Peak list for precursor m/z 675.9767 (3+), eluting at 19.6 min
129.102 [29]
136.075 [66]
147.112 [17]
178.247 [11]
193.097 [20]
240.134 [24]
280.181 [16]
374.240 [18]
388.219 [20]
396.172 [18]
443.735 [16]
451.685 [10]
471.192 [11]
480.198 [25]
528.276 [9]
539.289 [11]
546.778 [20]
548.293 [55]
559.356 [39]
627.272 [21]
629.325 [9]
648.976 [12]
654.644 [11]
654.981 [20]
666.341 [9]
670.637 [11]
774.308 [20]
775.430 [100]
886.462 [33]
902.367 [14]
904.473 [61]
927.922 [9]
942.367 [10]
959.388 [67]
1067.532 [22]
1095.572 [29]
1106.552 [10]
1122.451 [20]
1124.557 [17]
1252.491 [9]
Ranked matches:
#1 ATSHTEM[Oxidation]QGYETDGKGGIK, probability 99%
Calculated mass: 2024.9109 Da
Error: -1.3 ppm
Backbone bonds with an ion: 9 of 18
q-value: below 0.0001
Protein: PorT family protein (CTI18_05610, A0A2G8IBC9)
Protein positions: 142-160
Species: Prevotella intermedia
Neutral mass: 2024.908 Da
Order not shown by the fragments: A1-E6, T12-D13, G14-K15, G16-I18
Peak annotations:
129.102	y(1)-H2O+
136.075	Imm-Y
147.112	y(1)+
280.181	y(6)++
374.240	y(4)+
388.219	y(8)++
443.735	y(9)-H2O++
451.685	b(8)++
471.192	b(9)-H2O++
480.198	b(9)++
559.356	y(6)+
627.272	b(6)+
654.644	p-CH4SO+++
654.981	p-CH4SO+++ iso1
774.308	b(7)+
775.430	y(8)+
886.462	y(9)-H2O+
902.367	b(8)+
904.473	y(9)+
942.367	b(9)-NH3+
959.388	b(9)+
1067.532	y(10)+
1106.552	y(11)-H2O+
1122.451	b(10)+
1124.557	y(11)+

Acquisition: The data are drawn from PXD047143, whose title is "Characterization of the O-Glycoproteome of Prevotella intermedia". The material is from Prevotella intermedia ATCC 25611 = DSM 20706. Sample conditions: strain: ATCC 25611. The digest was prepared with trypsin. The spectra were recorded on Orbitrap Fusion Lumos.